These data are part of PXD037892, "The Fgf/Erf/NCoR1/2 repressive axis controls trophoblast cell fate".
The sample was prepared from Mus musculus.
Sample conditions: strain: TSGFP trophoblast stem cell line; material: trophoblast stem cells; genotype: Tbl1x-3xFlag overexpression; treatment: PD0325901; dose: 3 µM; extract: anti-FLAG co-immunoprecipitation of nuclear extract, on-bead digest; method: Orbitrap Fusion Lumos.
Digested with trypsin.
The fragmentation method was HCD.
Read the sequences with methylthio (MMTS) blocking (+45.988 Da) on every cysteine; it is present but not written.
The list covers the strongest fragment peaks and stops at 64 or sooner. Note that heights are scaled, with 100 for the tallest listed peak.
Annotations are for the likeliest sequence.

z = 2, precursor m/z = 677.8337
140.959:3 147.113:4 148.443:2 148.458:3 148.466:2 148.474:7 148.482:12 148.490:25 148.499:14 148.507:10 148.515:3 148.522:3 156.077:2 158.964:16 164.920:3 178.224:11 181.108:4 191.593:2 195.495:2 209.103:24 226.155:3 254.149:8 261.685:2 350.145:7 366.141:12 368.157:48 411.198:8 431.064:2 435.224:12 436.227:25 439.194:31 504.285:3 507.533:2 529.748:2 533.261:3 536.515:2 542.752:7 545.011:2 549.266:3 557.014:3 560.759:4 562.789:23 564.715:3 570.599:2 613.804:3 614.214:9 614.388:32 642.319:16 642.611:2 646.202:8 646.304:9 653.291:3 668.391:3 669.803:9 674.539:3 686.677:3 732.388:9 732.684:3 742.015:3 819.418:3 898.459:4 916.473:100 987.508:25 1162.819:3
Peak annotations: y1+ at 147.113 | y8+ at 732.388 | y9+ at 819.418 | y10+ at 916.473 | y11+ at 987.508 | y12++ at 562.789 | b3+ at 368.157 | b4+ at 439.194 | y10-H2O+ at 898.459 | b3-H2O+ at 350.145 | a4+ at 411.198 | HA-CO internal at 181.108 | HA internal at 209.103
Leading candidate: TEHAPSPSSGGTVK
P(correct): 0.90
Modified residues: none
Formula: C56H91N17O22
Monoisotopic mass: 1353.6525 Da
Matched intensity: 47%
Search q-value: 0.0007
Source protein: Cyclin-dependent kinase 13 (Cdk13, Q69ZA1)
Residues: 521-534
Taxon: Mus musculus
Precursor neutral mass: 1353.653 Da
Residues whose order the peaks leave open: T1-E2, P7-V13